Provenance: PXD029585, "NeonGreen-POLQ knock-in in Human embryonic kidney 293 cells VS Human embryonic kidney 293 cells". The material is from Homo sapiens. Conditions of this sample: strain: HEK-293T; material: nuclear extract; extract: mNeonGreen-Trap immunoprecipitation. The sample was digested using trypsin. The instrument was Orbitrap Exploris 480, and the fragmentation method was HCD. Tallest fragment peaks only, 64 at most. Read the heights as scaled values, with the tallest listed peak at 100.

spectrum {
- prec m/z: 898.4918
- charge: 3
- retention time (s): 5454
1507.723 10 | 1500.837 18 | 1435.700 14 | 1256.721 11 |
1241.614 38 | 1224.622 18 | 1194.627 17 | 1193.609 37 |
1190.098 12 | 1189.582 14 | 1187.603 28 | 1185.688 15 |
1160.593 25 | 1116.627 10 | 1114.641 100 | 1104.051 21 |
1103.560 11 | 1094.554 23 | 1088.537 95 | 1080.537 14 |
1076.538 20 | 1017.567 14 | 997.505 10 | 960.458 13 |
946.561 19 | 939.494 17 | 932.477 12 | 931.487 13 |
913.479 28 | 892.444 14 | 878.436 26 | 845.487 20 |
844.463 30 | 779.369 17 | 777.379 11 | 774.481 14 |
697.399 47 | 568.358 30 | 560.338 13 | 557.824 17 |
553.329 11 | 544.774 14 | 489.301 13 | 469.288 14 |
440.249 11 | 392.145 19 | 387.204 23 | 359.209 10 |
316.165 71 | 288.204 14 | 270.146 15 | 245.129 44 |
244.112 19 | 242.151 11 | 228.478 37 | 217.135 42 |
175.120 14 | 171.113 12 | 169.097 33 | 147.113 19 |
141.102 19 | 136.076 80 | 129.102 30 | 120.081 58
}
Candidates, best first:
1. IPTAGIYGASYVPFAAPATATIATLQK (prob. 99%)
Modified residues: none
Calculated monoisotopic mass: 2692.4476 Da
Error: +2.2 ppm
Share of listed intensity explained: 45%
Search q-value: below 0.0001
From protein: RNA-binding protein 47 (RBM47, A0AV96)
Location: 531-557
Protein's organism: Homo sapiens
Order not shown by the fragments: I1-G5, Y7-A9, P13-F14, P17-A18, T19-A20, T21-I22, T24-Q26
Assigned peaks: {"imm. F": 120.08, "y(1)-H2O+": 129.10, "imm. Y": 136.08, "y(1)+": 147.11, "internal AGI": 242.15, "internal PTA": 270.15, "internal PFA": 316.17, "internal PFAA": 387.20, "b(5)+": 440.25, "y(4)+": 489.30, "b(6)+": 553.33, "y(11)++": 557.82, "y(5)+": 560.34, "y(7)+": 774.48, "b(9)+": 844.46, "b(10)-H2O+": 913.48, "b(10)+": 931.49, "y(9)+": 946.56, "b(11)-H2O+": 1076.54, "b(11)+": 1094.55, "y(11)+": 1114.64, "y(12)+": 1185.69, "b(12)+": 1193.61, "y(13)+": 1256.72, "y(15)+": 1500.84}